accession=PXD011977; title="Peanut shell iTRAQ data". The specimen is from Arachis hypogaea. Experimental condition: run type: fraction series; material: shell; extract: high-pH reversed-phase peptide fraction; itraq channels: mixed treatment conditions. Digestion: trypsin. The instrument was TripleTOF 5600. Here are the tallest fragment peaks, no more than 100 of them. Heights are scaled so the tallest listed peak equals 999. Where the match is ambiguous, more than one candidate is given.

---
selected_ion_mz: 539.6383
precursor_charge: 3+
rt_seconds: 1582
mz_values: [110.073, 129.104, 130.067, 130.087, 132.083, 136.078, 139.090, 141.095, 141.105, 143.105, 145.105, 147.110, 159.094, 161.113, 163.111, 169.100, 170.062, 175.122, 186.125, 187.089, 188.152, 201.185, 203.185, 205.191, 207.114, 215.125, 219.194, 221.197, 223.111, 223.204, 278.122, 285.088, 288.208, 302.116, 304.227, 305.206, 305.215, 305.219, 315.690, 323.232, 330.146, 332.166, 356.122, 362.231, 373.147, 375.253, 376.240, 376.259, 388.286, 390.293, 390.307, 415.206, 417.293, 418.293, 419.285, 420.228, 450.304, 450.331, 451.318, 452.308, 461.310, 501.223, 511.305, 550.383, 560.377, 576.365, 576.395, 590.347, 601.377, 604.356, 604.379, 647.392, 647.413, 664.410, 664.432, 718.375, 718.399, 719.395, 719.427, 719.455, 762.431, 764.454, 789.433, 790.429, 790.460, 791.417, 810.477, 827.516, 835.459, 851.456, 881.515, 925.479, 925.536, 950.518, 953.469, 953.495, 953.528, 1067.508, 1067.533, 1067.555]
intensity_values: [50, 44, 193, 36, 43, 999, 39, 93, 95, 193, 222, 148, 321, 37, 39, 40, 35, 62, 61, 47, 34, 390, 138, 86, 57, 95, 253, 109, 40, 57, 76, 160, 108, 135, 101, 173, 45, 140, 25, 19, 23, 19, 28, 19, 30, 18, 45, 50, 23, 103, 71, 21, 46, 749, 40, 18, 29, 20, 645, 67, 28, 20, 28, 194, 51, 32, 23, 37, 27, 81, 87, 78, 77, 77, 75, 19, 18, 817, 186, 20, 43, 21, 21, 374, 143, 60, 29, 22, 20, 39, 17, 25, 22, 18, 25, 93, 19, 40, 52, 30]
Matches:
1) [iTRAQ8plex]-IWDAYNVK[iTRAQ8plex] 0.99
Chemical formula: C62[13C]14H117N17[15N]2O19 | Error: -15.6 ppm | Backbone bonds with an ion: 7 of 7 | Order not fixed by the main ion series: none
Assigned peaks:
136.078,imm(Y)
719.395,b(3)
418.293,b(1)
451.318,y(1)
790.429,b(4)
159.094,imm(W)
550.383,y(2)
953.495,b(5)
604.379,b(2)
647.413,y(3)-NH3
664.432,y(3)
390.307,a(1)
373.147,int. WDA
1067.555,b(6)
810.477,y(4)-NH3
881.515,y(5)-NH3